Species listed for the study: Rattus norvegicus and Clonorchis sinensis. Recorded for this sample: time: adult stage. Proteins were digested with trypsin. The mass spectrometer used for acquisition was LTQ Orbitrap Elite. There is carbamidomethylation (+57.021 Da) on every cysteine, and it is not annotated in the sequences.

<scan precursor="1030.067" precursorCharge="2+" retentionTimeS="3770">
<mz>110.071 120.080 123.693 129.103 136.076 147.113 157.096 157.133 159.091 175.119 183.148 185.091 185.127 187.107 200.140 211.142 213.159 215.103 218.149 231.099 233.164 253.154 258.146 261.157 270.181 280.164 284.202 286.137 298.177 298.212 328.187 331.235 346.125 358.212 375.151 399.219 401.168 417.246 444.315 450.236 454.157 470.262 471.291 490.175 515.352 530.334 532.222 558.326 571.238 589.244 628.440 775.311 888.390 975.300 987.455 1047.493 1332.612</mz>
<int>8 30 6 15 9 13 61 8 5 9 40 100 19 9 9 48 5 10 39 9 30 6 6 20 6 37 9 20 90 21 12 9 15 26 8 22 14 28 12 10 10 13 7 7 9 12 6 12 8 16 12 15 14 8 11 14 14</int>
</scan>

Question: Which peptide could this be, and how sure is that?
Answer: SPIFLGSTEDVADVLALIAK (0.98)

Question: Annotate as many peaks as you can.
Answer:
  120.080 F immonium
  129.103 y1-H2O
  147.113 y1
  157.096 a2
  157.133 internal LA-CO
  183.148 internal PI-CO
  185.091 b2
  185.127 internal LA
  187.107 internal DV-CO
  200.140 y2-H2O
  211.142 internal PI
  213.159 internal VL
  215.103 internal DV
  218.149 y2
  233.164 internal IF-CO
  258.146 internal LGS
  261.157 internal IF
  270.181 a3
  280.164 b3-H2O
  286.137 internal DVA
  298.177 b3
  298.212 internal LAL
  328.187 internal DVL
  331.235 y3
  346.125 internal TED
  358.212 internal PIF
  375.151 internal GSTE
  399.219 internal ADVL
  401.168 internal DVAD
  444.315 y4
  471.291 internal PIFL
  515.352 y5
  530.334 a5
  558.326 b5
  628.440 y6
  1047.493 b10
  1332.612 b13

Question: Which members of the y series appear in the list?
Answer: y1, y2, y3, y4, y5 and y6.